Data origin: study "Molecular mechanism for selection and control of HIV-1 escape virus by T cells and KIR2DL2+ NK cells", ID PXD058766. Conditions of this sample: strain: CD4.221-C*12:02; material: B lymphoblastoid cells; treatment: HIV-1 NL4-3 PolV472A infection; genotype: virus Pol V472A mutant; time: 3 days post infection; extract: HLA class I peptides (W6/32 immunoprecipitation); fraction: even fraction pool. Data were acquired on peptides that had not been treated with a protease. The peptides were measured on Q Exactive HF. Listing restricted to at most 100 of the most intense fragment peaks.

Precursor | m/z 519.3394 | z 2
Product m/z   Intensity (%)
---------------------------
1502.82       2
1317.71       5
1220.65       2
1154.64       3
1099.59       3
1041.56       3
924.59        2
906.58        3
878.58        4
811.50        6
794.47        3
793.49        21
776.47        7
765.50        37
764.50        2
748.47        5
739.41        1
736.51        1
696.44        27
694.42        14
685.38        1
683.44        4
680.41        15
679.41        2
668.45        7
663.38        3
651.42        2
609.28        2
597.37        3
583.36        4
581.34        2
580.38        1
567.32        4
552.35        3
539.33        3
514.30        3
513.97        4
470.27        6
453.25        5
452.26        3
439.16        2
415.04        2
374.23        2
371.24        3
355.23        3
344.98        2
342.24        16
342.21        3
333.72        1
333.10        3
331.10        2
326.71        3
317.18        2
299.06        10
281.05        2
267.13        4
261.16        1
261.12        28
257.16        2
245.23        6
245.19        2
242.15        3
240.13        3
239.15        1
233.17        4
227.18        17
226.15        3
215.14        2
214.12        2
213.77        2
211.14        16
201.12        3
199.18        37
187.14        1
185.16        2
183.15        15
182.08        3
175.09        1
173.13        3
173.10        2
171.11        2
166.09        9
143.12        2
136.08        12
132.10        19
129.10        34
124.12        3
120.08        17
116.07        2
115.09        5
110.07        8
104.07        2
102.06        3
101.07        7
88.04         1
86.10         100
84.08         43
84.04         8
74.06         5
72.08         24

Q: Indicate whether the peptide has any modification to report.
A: No, there is none to report.

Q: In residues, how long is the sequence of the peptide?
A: It has 9 residues.

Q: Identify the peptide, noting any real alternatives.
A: ILQKNVPIL
ID confidence: high
Runners-up: -

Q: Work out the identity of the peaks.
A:
* 72.08 = imm(V)
* 84.04 = imm(Q-NH3)
* 84.08 = imm(K-NH3)
* 86.10 = imm(L/I)
* 101.07 = imm(Q)
* 132.10 = y(1)
* 183.15 = internal PI-CO
* 199.18 = a(2)
* 211.14 = internal PI
* 214.12 = internal NV
* 227.18 = b(2)
* 233.17 = b(4)-H2O^2+
* 242.15 = internal LQ
* 245.19 = y(2)
* 257.16 = internal QK
* 342.21 = internal KNV
* 342.24 = y(3)
* 355.23 = b(3)
* 470.27 = internal QKNV
* 597.37 = b(5)
* 668.45 = a(6)
* 679.41 = b(6)-NH3
* 683.44 = y(6)
* 696.44 = b(6)
* 765.50 = a(7)
* 776.47 = b(7)-NH3
* 793.49 = b(7)
* 794.47 = y(7)-NH3
* 811.50 = y(7)
* 878.58 = a(8)
* 906.58 = b(8)
* 924.59 = y(8)

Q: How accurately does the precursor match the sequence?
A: We calculate m/z 519.3395, so the error is -0.2 ppm.